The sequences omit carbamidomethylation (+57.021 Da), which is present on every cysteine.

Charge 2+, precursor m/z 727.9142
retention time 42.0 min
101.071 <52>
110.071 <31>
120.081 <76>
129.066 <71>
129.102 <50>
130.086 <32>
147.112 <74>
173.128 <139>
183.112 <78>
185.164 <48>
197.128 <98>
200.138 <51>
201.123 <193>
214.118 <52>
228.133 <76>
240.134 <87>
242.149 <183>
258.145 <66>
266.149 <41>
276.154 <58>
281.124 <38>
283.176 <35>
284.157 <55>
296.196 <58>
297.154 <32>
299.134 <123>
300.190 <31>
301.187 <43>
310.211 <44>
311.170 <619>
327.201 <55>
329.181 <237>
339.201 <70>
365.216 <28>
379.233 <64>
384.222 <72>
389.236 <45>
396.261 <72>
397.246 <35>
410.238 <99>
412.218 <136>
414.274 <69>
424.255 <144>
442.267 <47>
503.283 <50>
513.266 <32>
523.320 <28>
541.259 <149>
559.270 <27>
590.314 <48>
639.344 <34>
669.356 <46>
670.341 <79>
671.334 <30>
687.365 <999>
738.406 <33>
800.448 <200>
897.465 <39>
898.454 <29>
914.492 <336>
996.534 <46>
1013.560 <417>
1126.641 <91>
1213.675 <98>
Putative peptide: GALSIVNLPSNLEK - 0.99
PTMs: none | Molecular formula: C64H111N17O21 | Calculated monoisotopic mass: 1453.8140 Da | Explained intensity: 80% | Bonds covered: 12 of 13 | Neutral mass: 1453.814 Da
Assigned peaks: a2 101.071; b2 129.066; y1-H2O 129.102; y1-NH3 130.086; y1 147.112; int(LS-CO) 173.128; int(LS-H2O) 183.112; int(NL-CO) 200.138; int(LS) 201.123; int(VN) 214.118; int(NL) 228.133; b3 242.149; y2-H2O 258.145; y2 276.154; int(PSN-H2O) 281.124; int(PSN) 299.134; int(SIV) 300.190; a4 301.187; b4-H2O 311.170; int(IVN) 327.201; b4 329.181; y3 389.236; int(NLPS) 412.218; b5-H2O 424.255; b5 442.267; y4 503.283; b6-H2O 523.320; int(PSNLE) 541.259; y5 590.314; y6-H2O 669.356; y6-NH3 670.341; y6 687.365; y7 800.448; y8-NH3 897.465; y8 914.492; y9-NH3 996.534; y9 1013.560; y10 1126.641; y11 1213.675

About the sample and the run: The biological source of the sample is Homo sapiens. Conditions of this sample: run type: fraction series; strain: HCCLM3; material: cells; health: hepatocellular carcinoma; method: Q Exactive, data-dependent LC-MS/MS. The method of fragmentation was HCD.